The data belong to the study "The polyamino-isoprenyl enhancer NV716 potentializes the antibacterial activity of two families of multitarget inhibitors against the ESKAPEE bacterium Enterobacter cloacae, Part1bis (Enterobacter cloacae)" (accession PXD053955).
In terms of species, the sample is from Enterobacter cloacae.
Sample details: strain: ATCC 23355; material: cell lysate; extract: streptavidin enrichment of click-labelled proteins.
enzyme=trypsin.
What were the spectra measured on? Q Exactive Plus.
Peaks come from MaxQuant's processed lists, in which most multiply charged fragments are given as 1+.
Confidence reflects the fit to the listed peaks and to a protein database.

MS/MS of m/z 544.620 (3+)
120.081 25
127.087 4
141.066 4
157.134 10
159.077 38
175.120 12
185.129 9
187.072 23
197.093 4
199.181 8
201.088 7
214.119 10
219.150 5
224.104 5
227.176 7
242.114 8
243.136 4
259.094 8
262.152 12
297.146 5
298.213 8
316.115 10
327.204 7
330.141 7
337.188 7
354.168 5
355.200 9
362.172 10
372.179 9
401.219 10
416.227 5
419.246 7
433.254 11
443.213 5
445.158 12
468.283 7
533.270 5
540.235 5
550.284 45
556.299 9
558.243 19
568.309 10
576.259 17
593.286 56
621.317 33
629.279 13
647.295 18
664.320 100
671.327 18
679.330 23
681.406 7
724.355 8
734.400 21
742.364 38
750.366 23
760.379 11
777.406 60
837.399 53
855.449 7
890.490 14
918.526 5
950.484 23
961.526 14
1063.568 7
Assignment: DAEELLAILAC(+57.02)K(+43.01)SR (good)
Monoisotopic mass: 1630.8349 Da | Matched intensity: 59% | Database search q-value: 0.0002 | Species: Enterobacter cloacae | Neutral mass: 1630.838 Da | Order taken from the database: D1-A2
Fragment ions:
120.081 25 ?
127.087 4 ?
141.066 4 ?
157.134 10 internal LA-CO
159.077 38 a2
175.120 12 y1
185.129 9 internal LA
187.072 23 b2
197.093 4 ?
199.181 8 internal LL-CO
201.088 7 internal AE
214.119 10 ?
219.150 5 ?
224.104 5 ?
227.176 7 internal LL
242.114 8 ?
243.136 4 internal EL
259.094 8 internal EE
262.152 12 y2
297.146 5 y4++
298.213 8 internal LLA
316.115 10 b3
327.204 7 ?
330.141 7 ?
337.188 7 ?
354.168 5 internal EEL-H2O
355.200 9 ?
362.172 10 ?
372.179 9 internal EEL
401.219 10 ?
416.227 5 y3-NH3
419.246 7 ?
433.254 11 y3
443.213 5 internal AEEL
445.158 12 b4
468.283 7 ?
533.270 5 ?
540.235 5 b5-H2O
550.284 45 ?
556.299 9 ?
558.243 19 b5
568.309 10 ?
576.259 17 y4-NH3
593.286 56 y4
621.317 33 ?
629.279 13 ?
647.295 18 y5-NH3
664.320 100 y5
671.327 18 b6
679.330 23 ?
681.406 7 ?
724.355 8 b7-H2O
734.400 21 ?
742.364 38 b7
750.366 23 ?
760.379 11 y6-NH3
777.406 60 y6
837.399 53 ?
855.449 7 b8
890.490 14 y7
918.526 5 ?
950.484 23 ?
961.526 14 y8
1063.568 7 ?